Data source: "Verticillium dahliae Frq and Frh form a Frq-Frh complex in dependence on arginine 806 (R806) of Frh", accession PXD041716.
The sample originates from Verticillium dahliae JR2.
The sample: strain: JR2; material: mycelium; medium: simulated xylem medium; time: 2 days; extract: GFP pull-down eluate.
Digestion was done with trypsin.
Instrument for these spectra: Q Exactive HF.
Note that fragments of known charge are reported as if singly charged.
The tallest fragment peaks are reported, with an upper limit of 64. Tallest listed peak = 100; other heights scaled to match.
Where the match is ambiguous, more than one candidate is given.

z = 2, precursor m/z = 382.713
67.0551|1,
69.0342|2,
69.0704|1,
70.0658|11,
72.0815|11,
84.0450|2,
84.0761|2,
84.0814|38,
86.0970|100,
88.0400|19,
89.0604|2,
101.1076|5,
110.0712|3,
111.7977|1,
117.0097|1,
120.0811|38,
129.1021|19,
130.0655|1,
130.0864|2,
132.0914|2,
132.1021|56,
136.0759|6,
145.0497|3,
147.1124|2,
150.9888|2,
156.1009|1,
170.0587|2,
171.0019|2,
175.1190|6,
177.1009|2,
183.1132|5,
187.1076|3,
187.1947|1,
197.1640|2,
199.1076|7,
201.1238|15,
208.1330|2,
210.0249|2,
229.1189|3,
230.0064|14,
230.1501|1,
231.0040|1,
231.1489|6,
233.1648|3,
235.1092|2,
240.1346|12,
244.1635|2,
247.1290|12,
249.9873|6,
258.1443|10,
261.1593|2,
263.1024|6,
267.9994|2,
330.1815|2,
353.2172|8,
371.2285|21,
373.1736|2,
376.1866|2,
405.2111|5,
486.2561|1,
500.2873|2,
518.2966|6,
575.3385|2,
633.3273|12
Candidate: SVFALDL - likely
Measured neutral mass: 763.411 Da
Peak assignments: 72.0815: imm. V; 86.0970: imm. L/I; 88.0400: imm. D; 120.0811: imm. F; 132.1021: y1; 187.1076: b2; 229.1189: y2-H2O; 247.1290: y2; 405.2111: b4; 500.2873: b5-H2O; 518.2966: b5; 633.3273: b6